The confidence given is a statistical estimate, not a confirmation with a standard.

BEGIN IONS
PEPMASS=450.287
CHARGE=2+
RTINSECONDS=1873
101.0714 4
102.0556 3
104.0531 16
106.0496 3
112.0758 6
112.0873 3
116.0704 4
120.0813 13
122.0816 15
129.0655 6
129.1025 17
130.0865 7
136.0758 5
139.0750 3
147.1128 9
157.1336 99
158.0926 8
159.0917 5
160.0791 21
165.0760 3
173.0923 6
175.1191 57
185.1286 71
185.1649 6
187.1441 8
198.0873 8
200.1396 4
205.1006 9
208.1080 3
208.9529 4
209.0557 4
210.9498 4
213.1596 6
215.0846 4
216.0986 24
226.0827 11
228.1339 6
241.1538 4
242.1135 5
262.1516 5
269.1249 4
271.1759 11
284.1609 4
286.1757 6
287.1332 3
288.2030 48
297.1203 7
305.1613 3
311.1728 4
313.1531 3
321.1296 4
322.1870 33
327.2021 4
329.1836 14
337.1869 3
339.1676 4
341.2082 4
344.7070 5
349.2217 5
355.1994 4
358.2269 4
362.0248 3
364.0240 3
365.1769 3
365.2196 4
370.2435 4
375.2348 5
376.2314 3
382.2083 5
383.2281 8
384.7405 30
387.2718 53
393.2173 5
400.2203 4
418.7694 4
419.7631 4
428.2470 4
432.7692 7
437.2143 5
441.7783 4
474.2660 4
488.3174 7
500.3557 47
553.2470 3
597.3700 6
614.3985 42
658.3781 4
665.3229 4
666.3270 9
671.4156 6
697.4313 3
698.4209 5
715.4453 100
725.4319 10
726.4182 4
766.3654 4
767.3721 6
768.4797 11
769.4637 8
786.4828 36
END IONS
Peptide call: LATNLVIR (0.50); alternatively LATNLVLR (0.50)
The sequence fits with Ile and with Leu.
Matched peaks for the leading candidate:
| m/z | ion |
|---|---|
| 715.45 | y6 |
| 157.13 | a2 |
| 185.13 | b2 |
| 175.12 | y1 |
| 387.27 | y3 |
| 288.20 | y2 |
| 500.36 | y4 |
| 614.40 | y5 |
| 786.48 | y7 |
| 384.74 | y7-H2O²⁺ |
| 216.10 | internal TN |
| 329.18 | internal TNL |
| 271.18 | y2-NH3 |
| 768.48 | y7-H2O |
| 769.46 | y7-NH3 |
| 158.09 | y1-NH3 |
| 198.09 | internal TN-H2O |
| 228.13 | internal NL |
| 173.09 | internal AT |
| 185.16 | internal LV-CO |
| 597.37 | y5-NH3 |
| 213.16 | internal LV |
| 286.18 | b3 |
| 382.21 | b4-H2O |
| 698.42 | y6-NH3 |
| 349.22 | y6-H2O²⁺ |
| 400.22 | b4 |
| 311.17 | internal TNL-H2O |
| 200.14 | internal NL-CO |
| 327.20 | internal NLV |
| 428.25 | internal TNLV |
| 441.78 | parent-NH3²⁺ |
| 269.12 | internal ATN-H2O |
| 370.24 | y3-NH3 |
| 358.23 | y6²⁺ |
| 112.09 | immonium R-NH3 |
| 697.43 | y6-H2O |
| 287.13 | internal ATN |

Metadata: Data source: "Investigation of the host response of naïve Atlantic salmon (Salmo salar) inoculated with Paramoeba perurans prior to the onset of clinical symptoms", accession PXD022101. Sample origin: Salmo salar. Sample conditions: material: blood serum. Peptides were produced with trypsin as the protease. Data were collected with HCD fragmentation on Q Exactive.